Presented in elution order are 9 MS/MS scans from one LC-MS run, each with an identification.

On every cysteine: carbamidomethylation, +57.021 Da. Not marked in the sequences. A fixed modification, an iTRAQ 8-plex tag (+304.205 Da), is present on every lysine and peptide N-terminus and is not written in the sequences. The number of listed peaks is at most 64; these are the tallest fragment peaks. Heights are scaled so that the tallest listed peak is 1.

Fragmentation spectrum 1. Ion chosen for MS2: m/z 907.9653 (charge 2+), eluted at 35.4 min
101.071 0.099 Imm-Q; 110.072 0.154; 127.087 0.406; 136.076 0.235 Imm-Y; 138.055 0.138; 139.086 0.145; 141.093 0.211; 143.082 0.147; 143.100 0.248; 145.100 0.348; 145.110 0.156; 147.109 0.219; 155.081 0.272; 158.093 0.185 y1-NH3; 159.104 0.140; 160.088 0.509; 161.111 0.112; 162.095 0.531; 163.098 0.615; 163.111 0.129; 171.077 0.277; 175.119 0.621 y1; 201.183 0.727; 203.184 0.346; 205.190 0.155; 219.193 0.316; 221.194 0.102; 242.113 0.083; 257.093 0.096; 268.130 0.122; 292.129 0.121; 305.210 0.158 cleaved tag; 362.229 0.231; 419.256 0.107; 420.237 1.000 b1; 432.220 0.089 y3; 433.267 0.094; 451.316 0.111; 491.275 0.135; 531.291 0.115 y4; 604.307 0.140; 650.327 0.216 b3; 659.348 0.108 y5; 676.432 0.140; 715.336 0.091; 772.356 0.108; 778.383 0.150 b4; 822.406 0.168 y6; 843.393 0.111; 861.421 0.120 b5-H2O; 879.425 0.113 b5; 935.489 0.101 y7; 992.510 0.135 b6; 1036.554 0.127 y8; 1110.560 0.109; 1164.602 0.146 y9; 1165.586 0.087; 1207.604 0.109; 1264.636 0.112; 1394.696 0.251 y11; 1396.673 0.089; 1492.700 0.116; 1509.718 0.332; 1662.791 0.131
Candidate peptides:
* DTEQTLYQVQER picked at isotope +1 0.99
Mods: only the fixed ones
From protein: Laminin subunit beta-2 (LAMB2, P55268)
Neutral mass: 1813.916 Da (M+1 peak)

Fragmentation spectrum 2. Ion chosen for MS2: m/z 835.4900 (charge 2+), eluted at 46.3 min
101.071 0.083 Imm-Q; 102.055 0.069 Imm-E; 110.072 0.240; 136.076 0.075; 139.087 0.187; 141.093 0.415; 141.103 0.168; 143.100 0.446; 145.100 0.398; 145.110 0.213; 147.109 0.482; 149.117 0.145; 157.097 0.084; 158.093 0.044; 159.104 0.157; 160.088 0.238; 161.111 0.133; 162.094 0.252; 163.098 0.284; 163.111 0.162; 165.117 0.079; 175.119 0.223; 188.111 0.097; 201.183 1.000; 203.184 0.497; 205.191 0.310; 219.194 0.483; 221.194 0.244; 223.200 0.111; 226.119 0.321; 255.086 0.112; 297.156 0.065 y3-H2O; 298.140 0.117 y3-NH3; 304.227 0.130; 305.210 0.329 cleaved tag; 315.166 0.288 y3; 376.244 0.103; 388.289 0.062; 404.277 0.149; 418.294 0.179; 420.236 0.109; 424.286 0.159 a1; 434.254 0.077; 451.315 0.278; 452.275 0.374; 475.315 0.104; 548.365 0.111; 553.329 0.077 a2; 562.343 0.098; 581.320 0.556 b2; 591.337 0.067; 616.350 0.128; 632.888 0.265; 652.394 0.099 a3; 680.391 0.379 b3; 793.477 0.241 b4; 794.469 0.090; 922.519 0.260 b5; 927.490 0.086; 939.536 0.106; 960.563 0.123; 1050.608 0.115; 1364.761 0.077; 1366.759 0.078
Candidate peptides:
* FEVIEKPQA picked at isotope +1 0.99
Mods: only the fixed ones
From protein: ATP synthase peripheral stalk subunit F6, mitochondrial (ATP5PF, P18859)
Neutral mass: 1668.965 Da (M+1 peak)

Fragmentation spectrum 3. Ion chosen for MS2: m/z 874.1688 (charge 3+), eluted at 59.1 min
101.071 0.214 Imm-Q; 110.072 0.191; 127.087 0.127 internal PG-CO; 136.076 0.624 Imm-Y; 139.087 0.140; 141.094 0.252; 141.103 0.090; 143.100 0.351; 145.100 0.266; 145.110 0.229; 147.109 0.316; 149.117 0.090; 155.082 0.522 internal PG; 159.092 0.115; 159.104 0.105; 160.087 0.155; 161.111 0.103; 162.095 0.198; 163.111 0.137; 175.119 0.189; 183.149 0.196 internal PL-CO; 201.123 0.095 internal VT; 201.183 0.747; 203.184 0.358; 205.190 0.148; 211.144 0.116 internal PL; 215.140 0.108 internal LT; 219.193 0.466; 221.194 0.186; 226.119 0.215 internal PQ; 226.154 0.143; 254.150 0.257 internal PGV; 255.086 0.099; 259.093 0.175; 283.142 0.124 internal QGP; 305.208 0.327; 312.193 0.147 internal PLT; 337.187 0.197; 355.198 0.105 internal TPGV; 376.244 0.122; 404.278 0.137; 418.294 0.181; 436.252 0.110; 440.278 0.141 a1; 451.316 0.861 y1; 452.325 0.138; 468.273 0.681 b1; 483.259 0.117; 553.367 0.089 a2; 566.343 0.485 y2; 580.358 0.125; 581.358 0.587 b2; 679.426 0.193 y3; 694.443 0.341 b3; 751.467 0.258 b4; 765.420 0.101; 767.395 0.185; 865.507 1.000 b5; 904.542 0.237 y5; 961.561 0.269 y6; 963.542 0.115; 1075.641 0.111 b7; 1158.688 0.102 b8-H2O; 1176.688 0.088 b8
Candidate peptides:
* YILGNPLTPGVTQGPQIDK picked at isotope +1 0.98
Mods: only the fixed ones
From protein: Aldehyde dehydrogenase 1A1 (ALDH1A1, P00352)
Neutral mass: 2619.485 Da (M+1 peak)

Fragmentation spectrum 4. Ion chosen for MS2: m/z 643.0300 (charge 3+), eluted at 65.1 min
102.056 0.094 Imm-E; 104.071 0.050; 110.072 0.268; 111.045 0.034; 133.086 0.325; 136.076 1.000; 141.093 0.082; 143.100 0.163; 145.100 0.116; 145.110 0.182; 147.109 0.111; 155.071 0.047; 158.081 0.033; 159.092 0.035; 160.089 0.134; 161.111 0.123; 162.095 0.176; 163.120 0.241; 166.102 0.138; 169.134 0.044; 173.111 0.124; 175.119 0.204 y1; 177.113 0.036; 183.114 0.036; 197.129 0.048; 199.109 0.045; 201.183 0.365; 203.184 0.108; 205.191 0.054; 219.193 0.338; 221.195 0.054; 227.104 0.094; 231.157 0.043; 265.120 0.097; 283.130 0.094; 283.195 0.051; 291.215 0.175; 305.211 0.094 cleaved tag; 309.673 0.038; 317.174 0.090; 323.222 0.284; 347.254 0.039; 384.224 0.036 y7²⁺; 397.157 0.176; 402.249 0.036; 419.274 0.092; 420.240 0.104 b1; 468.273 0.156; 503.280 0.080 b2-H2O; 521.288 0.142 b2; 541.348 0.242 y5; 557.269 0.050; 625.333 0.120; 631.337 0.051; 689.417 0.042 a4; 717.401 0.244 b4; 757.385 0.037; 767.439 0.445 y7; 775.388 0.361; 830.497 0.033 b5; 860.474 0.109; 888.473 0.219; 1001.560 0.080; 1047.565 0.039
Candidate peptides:
* DTPVLSELPEPVVAR picked at isotope +1 0.99
Mods: only the fixed ones
From protein: Adipocyte enhancer-binding protein 1 (AEBP1, Q8IUX7)
Neutral mass: 1926.068 Da (M+1 peak)

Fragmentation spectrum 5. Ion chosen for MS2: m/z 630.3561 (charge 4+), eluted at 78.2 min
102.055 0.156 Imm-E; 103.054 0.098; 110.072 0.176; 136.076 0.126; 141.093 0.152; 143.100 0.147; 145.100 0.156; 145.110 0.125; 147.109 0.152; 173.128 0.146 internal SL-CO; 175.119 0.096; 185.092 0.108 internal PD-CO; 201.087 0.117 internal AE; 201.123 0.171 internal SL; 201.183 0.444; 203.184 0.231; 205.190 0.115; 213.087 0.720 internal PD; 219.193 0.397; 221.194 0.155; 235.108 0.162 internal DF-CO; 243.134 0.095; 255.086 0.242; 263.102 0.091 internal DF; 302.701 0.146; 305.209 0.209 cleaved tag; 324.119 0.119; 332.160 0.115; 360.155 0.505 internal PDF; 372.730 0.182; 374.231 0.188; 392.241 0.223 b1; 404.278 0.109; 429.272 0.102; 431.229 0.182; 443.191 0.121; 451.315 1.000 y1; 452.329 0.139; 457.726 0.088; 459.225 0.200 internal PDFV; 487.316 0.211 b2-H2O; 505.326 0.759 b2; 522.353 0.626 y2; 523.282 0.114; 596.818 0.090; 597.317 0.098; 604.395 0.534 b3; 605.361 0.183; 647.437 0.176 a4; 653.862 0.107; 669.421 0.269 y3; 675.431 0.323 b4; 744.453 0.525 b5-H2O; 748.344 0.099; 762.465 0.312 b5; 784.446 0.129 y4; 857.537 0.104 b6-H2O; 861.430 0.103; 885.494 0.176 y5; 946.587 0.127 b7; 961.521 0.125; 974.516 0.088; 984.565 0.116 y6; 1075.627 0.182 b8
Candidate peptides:
* SLVASLAEPDFVVTDFAK picked at isotope +1 0.99
Mods: only the fixed ones
From protein: Ubiquitin-like modifier-activating enzyme 1 (UBA1, P22314)
Neutral mass: 2517.395 Da (M+1 peak)

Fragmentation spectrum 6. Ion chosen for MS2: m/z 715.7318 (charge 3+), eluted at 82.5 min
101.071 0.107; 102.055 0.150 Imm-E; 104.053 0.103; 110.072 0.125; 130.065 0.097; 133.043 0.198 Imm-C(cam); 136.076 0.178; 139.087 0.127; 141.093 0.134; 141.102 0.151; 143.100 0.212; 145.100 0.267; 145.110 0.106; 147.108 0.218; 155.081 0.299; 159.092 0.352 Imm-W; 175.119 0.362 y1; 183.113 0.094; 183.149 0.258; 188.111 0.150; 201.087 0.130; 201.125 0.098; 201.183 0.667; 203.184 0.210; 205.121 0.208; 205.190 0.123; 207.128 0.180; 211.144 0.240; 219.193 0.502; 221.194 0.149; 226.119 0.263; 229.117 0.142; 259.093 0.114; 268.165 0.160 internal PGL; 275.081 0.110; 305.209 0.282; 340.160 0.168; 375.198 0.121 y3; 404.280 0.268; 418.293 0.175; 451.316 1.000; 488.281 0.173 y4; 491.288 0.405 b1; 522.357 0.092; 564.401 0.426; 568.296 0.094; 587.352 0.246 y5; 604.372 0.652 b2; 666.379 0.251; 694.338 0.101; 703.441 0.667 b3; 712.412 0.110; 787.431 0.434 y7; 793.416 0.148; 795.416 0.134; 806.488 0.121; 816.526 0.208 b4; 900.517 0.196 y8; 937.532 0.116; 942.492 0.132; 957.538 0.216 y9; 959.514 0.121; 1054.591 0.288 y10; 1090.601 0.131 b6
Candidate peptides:
* WLVLCNPGLAEVIAER picked at isotope +1 0.99
Mods: only the fixed ones
From protein: Glycogen phosphorylase, muscle form (PYGM, P11217)
Neutral mass: 2144.174 Da (M+1 peak)

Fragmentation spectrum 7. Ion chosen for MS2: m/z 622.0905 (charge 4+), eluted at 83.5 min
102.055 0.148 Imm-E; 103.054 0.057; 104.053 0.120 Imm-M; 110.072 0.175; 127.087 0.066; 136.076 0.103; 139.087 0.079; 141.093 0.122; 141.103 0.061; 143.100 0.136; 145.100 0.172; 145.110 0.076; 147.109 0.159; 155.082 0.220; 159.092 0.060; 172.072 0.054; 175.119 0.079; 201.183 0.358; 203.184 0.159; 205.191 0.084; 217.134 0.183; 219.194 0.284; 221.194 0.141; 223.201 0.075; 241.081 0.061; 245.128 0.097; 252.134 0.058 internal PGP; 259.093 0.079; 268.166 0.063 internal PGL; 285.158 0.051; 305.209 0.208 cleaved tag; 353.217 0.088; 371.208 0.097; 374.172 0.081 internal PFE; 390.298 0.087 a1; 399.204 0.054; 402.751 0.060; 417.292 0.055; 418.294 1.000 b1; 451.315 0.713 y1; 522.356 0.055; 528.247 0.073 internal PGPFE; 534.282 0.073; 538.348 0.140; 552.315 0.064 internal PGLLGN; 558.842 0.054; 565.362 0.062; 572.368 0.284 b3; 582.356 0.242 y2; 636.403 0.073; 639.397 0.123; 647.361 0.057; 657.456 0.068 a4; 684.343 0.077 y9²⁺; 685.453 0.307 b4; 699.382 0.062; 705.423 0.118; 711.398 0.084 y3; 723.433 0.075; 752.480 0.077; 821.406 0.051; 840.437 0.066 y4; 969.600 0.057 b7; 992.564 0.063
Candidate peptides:
* LPGLLGNFPGPFEEEMK picked at isotope +2 0.98
Mods: only the fixed ones
From protein: Acid ceramidase (ASAH1, Q13510)
Neutral mass: 2484.333 Da (M+2 peak)

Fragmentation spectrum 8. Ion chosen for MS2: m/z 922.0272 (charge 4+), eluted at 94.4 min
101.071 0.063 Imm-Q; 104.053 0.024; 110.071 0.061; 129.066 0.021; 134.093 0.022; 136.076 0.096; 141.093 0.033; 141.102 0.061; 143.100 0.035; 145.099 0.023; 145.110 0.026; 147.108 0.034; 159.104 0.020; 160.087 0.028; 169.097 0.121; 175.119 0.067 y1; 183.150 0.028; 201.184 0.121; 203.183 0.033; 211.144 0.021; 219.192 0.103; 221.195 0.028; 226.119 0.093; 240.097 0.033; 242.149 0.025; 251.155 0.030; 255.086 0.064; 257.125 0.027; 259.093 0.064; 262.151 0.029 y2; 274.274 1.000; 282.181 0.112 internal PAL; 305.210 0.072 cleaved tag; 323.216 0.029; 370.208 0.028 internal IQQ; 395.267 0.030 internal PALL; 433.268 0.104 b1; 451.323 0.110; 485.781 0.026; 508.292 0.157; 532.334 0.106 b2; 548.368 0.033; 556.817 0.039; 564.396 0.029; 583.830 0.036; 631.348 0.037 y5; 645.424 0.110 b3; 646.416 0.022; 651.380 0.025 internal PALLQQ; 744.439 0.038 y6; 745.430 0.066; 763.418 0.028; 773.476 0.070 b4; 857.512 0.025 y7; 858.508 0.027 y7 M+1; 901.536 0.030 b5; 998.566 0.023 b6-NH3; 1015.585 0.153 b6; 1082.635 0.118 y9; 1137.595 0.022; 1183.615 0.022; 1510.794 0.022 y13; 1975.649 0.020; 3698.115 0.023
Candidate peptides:
* QVIQQNPALLPALLQQLGQENPQLLQQISR picked at isotope +2 0.85
Mods: only the fixed ones
From protein: UV excision repair protein RAD23 homolog A (RAD23A, P54725)
Neutral mass: 3684.080 Da (M+2 peak)

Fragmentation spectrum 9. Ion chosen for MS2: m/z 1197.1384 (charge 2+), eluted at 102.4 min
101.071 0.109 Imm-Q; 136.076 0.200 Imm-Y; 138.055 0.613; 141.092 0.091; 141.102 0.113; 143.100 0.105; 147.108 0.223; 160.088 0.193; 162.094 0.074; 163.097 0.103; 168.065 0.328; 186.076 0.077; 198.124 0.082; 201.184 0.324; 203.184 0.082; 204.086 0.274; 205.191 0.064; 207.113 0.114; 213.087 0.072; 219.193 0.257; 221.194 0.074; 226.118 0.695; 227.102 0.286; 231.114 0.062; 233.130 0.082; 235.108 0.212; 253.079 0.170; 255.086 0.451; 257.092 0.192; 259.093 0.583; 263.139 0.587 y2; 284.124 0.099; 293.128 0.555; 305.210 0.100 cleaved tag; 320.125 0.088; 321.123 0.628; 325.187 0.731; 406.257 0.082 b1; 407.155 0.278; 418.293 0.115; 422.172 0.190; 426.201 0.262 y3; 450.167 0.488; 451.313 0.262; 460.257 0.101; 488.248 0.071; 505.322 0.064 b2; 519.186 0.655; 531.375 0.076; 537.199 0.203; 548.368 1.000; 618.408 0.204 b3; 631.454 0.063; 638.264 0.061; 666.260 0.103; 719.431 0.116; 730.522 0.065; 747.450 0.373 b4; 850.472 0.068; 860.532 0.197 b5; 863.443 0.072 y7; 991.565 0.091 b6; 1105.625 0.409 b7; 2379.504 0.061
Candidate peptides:
* TVLELMNPEAQLPQVYPF 0.99
Mods: only the fixed ones
From protein: Ras GTPase-activating-like protein IQGAP1 (IQGAP1, P46940)
Neutral mass: 2392.262 Da

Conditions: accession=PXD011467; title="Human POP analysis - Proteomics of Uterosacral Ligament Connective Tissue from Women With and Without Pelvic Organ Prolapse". The sample was taken from Homo sapiens. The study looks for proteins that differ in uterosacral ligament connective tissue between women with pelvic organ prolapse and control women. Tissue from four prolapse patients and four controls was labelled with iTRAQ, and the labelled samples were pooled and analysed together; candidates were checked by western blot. The sample: material: uterosacral ligament connective tissue. Protease for the digest: trypsin. MS used: Q Exactive.